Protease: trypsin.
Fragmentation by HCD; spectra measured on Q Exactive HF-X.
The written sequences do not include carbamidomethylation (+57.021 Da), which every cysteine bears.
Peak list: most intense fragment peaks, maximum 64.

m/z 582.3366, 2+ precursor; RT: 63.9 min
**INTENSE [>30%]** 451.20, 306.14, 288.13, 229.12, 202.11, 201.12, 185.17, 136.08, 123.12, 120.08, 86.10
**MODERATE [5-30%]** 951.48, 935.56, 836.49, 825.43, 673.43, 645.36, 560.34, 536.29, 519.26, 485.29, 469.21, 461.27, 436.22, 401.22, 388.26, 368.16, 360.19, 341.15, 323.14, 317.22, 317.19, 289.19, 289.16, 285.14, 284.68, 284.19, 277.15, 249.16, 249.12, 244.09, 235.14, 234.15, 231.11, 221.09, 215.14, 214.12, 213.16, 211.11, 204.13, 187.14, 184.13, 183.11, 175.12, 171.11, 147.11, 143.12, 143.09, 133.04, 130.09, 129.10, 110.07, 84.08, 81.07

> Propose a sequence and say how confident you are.
EVVYLVNLSK
Confidence: 0.99
Runners-up: nothing close

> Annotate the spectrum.
y1 +K = 147.11; y2 +S = 234.15; y4 +NL = 461.27; y5 +V = 560.34; y6 +L = 673.43; y7 +Y = 836.49; y8 +V = 935.56; b2 +EV = 229.12; y1-H2O = 129.10; y1-NH3 = 130.09; b2-H2O = 211.11; a2 = 201.12; immonium K-NH3 = 84.08; immonium L/I = 86.10; immonium Y = 136.08
Likely also present: LVFHNVDLCDAAALGK (3+), giving y2 = 204.13; b2 = 213.16; y3 = 317.22; y4 = 388.26; y7 = 645.36; b7 = 825.43